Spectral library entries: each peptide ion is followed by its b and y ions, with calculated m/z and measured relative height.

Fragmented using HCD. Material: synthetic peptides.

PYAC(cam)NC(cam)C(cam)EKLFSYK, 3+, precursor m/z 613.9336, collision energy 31
147.113,29 <y1>
261.123,35 <b2>
310.176,24 <y2>
332.160,14 <b3>
393.231,2 <y6(2+)>
397.208,32 <y3>
492.191,6 <b4>
537.768,3 <y8(2+)>
544.277,24 <y4>
592.220,2 <b9(2+)>
606.234,3 <b5>
617.783,7 <y9(2+)>
648.762,5 <b10(2+)>
657.361,18 <y5>
674.805,15 <y10(2+)>
754.820,45 <y11(2+)>
765.812,2 <b12(2+)>
766.265,4 <b6>
785.456,13 <y6>
790.339,100 <y12(2+)>
871.870,66 <y13(2+)>
914.498,8 <y7>
926.295,1 <b7>
1055.338,6 <b8>
1074.529,9 <y8>
1183.433,7 <b9>
1234.559,7 <y9>
1348.602,11 <y10>
1508.633,2 <y11>

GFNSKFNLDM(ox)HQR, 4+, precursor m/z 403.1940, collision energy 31
175.119,73 <y1>
205.097,41 <b2>
220.622,45 <y3(2+)>
294.140,73 <y4(2+)>
303.178,100 <y2>
351.653,18 <y5(2+)>
402.201,14 <y9(3+)>
408.195,32 <y6(2+)>
431.212,32 <y10(3+)>
440.236,91 <y3>
465.217,55 <y7(2+)>
469.226,27 <y11(3+)>
512.248,9 <b9(2+)>
518.249,5 <y12(3+)>
534.267,9 <b5>
538.751,91 <y8(2+)>
587.272,32 <y4>
602.798,36 <y9(2+)>
646.314,36 <y10(2+)>
702.299,41 <y5>
815.383,18 <y6>
929.426,14 <y7>
1076.494,9 <y8>

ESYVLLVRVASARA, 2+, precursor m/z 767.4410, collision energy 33
217.082,14 <b2>
246.156,5 <y2>
317.193,7 <y3>
380.145,65 <b3>
404.225,14 <y4>
475.262,13 <y5>
479.214,44 <b4>
528.338,9 <y10(2+)>
574.331,24 <y6>
592.298,20 <b5>
659.404,11 <y12(2+)>
702.920,94 <y13(2+)>
705.382,10 <b6>
722.917,100 <b13(2+)>
730.432,6 <y7>
942.584,8 <y9>
960.551,10 <b8>
1055.668,6 <y10>
1130.657,11 <b10>
1217.689,8 <b11>

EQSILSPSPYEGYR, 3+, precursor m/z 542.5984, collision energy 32
175.119,16 <y1>
258.108,9 <b2>
338.182,4 <y2>
392.685,64 <y6(2+)>
395.204,29 <y3>
436.201,4 <y7(2+)>
458.225,8 <b4>
484.727,12 <y8(2+)>
524.246,42 <y4>
528.243,3 <y9(2+)>
571.309,9 <b5>
641.327,9 <y11(2+)>
658.341,11 <b6>
687.310,39 <y5>
784.362,100 <y6>
842.425,2 <b8>
871.394,16 <y7>
968.447,17 <y8>
1055.479,2 <y9>

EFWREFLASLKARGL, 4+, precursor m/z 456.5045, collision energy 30
132.102,4 <y1>
272.682,10 <y5(2+)>
277.118,3 <b2>
329.224,17 <y6(2+)>
345.224,4 <y3>
372.740,43 <y7(2+)>
408.259,76 <y8(2+)>
416.262,56 <y4>
454.273,99 <y12(3+)>
464.801,73 <y9(2+)>
516.300,100 <y13(3+)>
538.335,20 <y10(2+)>
544.357,70 <y5>
565.323,14 <y14(3+)>
602.856,8 <y11(2+)>
619.299,10 <b4>
657.441,21 <y6>
704.375,8 <b11(2+)>
744.473,39 <y7>
815.510,23 <y8>
928.594,4 <y9>

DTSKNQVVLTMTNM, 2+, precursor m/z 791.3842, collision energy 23
150.058,4 <y1>
217.082,4 <b2>
264.101,62 <y2>
365.149,73 <y3>
432.209,4 <b4>
436.727,7 <b8(2+)>
493.269,11 <b9(2+)>
496.189,49 <y4>
543.793,47 <b10(2+)>
546.252,4 <b5>
597.237,69 <y5>
609.313,11 <b11(2+)>
659.837,33 <b12(2+)>
674.310,13 <b6>
683.347,4 <y12(2+)>
710.321,71 <y6>
716.859,16 <b13(2+)>
773.379,64 <b7>
809.390,36 <y7>
872.447,100 <b8>
908.458,4 <y8>
985.531,87 <b9>
1086.579,40 <b10>
1217.620,27 <b11>
1318.667,16 <b12>

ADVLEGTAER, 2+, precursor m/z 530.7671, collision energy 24
175.119,3 <y1>
187.071,9 <b2>
286.140,62 <b3>
304.162,2 <y2>
375.199,7 <y3>
388.201,7 <y7(2+)>
399.224,17 <b4>
437.735,14 <y8(2+)>
476.246,8 <y4>
495.249,1 <y9(2+)>
528.266,14 <b5>
533.268,78 <y5>
585.288,2 <b6>
662.310,100 <y6>
757.373,2 <b8>
775.394,64 <y7>
874.463,10 <y8>
989.490,1 <y9>

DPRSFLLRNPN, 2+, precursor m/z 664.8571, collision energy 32
230.114,2 <y2>
598.830,23 <b10(2+)>
607.344,100 <y10(2+)>
960.526,1 <y8>

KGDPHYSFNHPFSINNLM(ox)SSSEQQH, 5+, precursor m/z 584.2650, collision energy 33
156.077,100 <y1>
186.124,1 <b2>
268.135,2 <b5(2+)>
301.151,28 <b3>
349.666,1 <b6(2+)>
412.194,3 <y3>
505.565,4 <b13(3+)>
535.262,2 <b5>
541.237,2 <y4>
581.274,5 <b15(3+)>
592.268,2 <b10(2+)>
619.289,4 <b16(3+)>
628.269,6 <y5>
714.328,4 <b12(2+)>
715.301,5 <y6>
757.844,4 <b13(2+)>
785.358,1 <b7>
802.333,10 <y7>
814.386,3 <b14(2+)>
871.408,11 <b15(2+)>
928.429,4 <b16(2+)>
949.368,3 <y8>
1183.528,2 <b10>

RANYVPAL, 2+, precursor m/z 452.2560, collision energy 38
132.102,25 <y1>
203.139,9 <y2>
228.146,2 <b2>
300.192,28 <y3>
342.188,23 <b3>
505.252,100 <b4>
604.320,50 <b5>
701.373,2 <b6>
772.410,8 <b7>

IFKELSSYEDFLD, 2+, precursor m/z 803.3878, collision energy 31
134.045,5 <y1>
247.129,90 <y2>
261.160,45 <b2>
389.255,9 <b3>
394.197,9 <y3>
484.758,3 <b8(2+)>
509.224,2 <y4>
518.297,33 <b4>
549.279,6 <b9(2+)>
606.793,51 <b10(2+)>
631.381,41 <b5>
680.327,7 <b11(2+)>
718.413,22 <b6>
805.445,14 <b7>
968.509,18 <b8>
975.394,2 <y8>
1097.551,12 <b9>
1212.578,100 <b10>
1345.616,9 <y11>
1359.647,43 <b11>

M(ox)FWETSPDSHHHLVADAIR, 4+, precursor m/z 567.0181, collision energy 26
175.119,8 <y1>
295.111,22 <b2>
359.240,13 <y3>
419.227,17 <y11(3+)>
447.761,10 <y8(2+)>
474.267,13 <y4>
481.190,17 <b3>
489.920,68 <y13(3+)>
503.539,2 <b12(3+)>
516.291,12 <y9(2+)>
518.931,22 <y14(3+)>
541.233,10 <b13(3+)>
545.304,58 <y5>
552.613,24 <y15(3+)>
574.256,10 <b14(3+)>
584.820,7 <y10(2+)>
595.627,34 <y16(3+)>
610.233,8 <b4>
628.336,17 <y11(2+)>
644.373,39 <y6>
657.654,61 <y17(3+)>
685.850,18 <y12(2+)>
706.677,8 <y18(3+)>
711.281,6 <b5>
734.376,100 <y13(2+)>
754.804,14 <b12(2+)>
757.457,14 <y7>
777.892,31 <y14(2+)>
798.313,3 <b6>
828.416,39 <y15(2+)>
892.937,17 <y16(2+)>
894.516,6 <y8>

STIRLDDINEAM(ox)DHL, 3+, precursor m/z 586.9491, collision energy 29
132.102,7 <y1>
189.087,9 <b2>
269.161,11 <y2>
301.634,2 <y5(2+)>
384.188,6 <y3>
401.209,9 <b7(2+)>
423.177,3 <y7(2+)>
457.751,2 <b8(2+)>
458.272,4 <b4>
514.772,4 <b9(2+)>
531.223,16 <y4>
571.356,2 <b5>
579.293,5 <b10(2+)>
602.260,34 <y5>
686.383,7 <b6>
731.303,18 <y6>
785.880,6 <y13(2+)>
801.410,100 <b7>
845.346,26 <y7>
914.494,25 <b8>
958.430,1 <y8>
1028.537,12 <b9>
1157.580,1 <b10>